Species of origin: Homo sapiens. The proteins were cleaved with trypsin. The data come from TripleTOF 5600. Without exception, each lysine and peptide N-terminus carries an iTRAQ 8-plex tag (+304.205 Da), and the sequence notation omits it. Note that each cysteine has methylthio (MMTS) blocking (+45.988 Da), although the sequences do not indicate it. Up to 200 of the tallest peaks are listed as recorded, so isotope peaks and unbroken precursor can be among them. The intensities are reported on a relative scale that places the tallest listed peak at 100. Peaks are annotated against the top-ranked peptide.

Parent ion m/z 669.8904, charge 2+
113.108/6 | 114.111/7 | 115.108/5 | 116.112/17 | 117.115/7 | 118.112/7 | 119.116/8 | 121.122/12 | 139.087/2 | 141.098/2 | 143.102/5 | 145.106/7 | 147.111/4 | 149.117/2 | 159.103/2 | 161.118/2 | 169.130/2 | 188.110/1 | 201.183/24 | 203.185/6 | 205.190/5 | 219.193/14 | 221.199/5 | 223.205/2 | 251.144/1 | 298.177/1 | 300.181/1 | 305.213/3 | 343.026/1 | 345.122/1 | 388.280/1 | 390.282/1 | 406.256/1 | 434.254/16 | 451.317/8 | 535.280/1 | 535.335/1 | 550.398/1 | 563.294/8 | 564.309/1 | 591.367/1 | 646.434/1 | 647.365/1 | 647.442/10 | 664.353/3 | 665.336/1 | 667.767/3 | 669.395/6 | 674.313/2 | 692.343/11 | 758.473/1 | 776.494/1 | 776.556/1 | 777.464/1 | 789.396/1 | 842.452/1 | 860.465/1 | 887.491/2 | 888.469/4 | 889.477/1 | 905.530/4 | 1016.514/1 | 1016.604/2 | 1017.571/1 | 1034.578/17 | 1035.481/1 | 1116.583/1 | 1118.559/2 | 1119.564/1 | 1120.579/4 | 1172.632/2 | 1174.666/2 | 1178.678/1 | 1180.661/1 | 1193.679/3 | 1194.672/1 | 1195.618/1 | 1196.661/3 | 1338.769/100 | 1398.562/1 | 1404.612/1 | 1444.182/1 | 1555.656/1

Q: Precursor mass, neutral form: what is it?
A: By the relation M = (m/z − 1.00728) × 2, M is 1337.766 Da.

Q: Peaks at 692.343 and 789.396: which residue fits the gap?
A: The spacing of 97.053 matches proline (P), whose residue mass is 97.053.

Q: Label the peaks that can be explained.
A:
mz,ion
451.317,y1 +K
647.442,y3 +PV
905.530,y6 +SNG
434.254,b1 +E
692.343,b4 +SNG
789.396,b5 +P
888.469,b6 +V
406.256,a1
664.353,a4
305.213,whole tag
113.108,tag reporter
114.111,tag reporter
115.108,tag reporter
116.112,tag reporter
117.115,tag reporter
118.112,tag reporter
119.116,tag reporter
121.122,tag reporter
889.477,b6 isotope

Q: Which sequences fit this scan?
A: ESNGPVK
Match confidence: fairly high, 90%